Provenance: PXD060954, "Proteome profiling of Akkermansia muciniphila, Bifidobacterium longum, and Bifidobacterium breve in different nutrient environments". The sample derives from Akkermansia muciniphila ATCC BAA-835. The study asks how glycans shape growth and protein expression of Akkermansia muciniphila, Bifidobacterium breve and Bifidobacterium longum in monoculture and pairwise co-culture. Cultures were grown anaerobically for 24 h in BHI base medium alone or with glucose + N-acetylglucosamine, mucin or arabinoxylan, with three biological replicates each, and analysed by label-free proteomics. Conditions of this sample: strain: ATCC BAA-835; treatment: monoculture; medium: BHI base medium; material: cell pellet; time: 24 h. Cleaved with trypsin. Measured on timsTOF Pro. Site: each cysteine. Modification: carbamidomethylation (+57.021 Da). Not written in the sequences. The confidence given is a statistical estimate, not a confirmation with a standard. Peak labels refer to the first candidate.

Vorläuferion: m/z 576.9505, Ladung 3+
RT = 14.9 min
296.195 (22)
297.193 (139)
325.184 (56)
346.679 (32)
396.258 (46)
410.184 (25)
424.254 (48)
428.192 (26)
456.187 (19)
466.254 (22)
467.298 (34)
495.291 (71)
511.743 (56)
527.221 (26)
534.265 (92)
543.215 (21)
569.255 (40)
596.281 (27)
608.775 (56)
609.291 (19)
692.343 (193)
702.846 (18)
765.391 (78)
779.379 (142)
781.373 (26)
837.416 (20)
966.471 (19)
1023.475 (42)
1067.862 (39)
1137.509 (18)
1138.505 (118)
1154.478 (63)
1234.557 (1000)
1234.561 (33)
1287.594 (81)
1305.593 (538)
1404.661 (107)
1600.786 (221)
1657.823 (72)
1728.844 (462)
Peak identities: 466.254 -> y(4); 692.343 -> y(6) +PE; 346.679 -> y(6)++; 779.379 -> y(7) +S; 511.743 -> y(9)++ +GW; 608.775 -> y(11)++ +PN(-17.03); 1287.594 -> y(12) +A; 1600.786 -> y(15) +TLV; 534.265 -> y(15)+++; 1657.823 -> y(16) +G; 325.184 -> b(4)-H2O; 424.254 -> b(5)-H2O; 495.291 -> b(6)-H2O; 1728.844 -> prec; 428.192 -> internal GWSP
Ranked matches:
#1 AGTLVAPN(-17.03)GWSPEHGPR (likely, 75%)
#2 another sequence or form (unlikely, 25%)